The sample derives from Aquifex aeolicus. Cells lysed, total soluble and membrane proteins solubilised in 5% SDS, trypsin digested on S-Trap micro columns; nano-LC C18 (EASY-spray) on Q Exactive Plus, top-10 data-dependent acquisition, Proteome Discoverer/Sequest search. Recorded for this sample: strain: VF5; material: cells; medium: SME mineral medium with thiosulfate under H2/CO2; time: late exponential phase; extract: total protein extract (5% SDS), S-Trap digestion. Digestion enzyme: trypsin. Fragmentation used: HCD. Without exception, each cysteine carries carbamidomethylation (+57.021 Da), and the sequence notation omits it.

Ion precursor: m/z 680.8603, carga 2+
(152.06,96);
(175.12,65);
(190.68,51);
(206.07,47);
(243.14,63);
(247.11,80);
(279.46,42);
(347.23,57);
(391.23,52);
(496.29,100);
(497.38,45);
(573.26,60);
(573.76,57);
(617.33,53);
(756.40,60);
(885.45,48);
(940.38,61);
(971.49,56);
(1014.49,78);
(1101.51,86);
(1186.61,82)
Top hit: REPIPYEESLK (0.99)
Molecular formula: C61H97N15O20; Monoisotopic mass: 1359.7034 Da; Explained intensity: 38%; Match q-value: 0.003; From protein: NADH dehydrogenase (Ubiquinone) (nueM, O66532); Protein's organism: Aquifex aeolicus; Neutral mass: 1359.706 Da
Explained peaks:
ion	m/z
b4	496.29
b9	1101.51
y10-18	1186.61
b8	1014.49
b6	756.40
y3	347.23
b7	885.45